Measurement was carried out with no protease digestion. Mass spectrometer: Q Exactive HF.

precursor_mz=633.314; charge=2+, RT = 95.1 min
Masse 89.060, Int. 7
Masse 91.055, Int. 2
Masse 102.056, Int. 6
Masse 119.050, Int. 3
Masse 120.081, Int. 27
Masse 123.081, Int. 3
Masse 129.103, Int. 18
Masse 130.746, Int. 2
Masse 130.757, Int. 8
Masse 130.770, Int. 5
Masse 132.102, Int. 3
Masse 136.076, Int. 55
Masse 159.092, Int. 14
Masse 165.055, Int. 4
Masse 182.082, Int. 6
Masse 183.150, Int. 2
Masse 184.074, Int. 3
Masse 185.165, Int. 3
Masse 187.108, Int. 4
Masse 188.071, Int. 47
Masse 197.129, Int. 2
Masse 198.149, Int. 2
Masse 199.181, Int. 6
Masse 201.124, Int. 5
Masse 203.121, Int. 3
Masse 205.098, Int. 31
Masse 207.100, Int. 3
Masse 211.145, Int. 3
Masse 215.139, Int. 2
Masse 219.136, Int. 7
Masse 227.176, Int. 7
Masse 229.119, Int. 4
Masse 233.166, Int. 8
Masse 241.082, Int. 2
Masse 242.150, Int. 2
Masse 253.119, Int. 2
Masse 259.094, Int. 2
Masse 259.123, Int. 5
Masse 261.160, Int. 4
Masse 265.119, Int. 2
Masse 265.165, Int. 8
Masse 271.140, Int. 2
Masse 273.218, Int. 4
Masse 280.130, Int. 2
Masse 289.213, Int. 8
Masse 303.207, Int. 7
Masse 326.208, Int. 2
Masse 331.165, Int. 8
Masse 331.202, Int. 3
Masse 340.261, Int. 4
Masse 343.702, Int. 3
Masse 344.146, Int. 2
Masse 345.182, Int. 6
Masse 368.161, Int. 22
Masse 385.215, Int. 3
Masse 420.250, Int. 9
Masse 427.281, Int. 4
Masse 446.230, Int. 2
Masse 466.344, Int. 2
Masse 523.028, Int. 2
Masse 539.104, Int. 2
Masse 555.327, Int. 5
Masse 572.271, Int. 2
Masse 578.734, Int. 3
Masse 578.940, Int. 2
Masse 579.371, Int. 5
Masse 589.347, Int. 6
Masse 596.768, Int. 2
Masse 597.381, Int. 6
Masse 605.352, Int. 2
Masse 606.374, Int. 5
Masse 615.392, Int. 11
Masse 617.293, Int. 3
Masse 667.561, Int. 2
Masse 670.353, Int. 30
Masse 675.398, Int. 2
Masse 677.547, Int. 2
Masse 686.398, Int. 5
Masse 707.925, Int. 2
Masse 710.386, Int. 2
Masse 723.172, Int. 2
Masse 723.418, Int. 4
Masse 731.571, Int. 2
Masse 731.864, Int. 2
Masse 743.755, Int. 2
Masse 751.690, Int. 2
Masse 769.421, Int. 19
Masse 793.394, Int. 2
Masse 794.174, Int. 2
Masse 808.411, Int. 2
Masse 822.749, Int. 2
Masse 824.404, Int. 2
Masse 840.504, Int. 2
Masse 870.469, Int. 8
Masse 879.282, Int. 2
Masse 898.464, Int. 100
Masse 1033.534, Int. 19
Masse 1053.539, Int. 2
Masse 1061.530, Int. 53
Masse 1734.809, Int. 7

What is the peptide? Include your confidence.
REVGLDVEYW (99%)

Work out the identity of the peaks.
205.098 = y1; 368.161 = y2; 555.327 = b5; 670.353 = b6; 769.421 = b7; 898.464 = b8; 1061.530 = b9; 870.469 = a8; 1033.534 = a9; 201.124 = internal-EV-28; 229.119 = internal-EV; 344.146 = internal-DVE; 102.056 = imm E; 136.076 = imm Y; 159.092 = imm W

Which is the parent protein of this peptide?
Interferon-induced very large GTPase 1 (GVINP1, Q7Z2Y8), residues 26 to 35.

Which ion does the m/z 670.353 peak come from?
The peak at m/z 670.353 comes from b6, that is, the first 6 residues (REVGLD), charge 1+.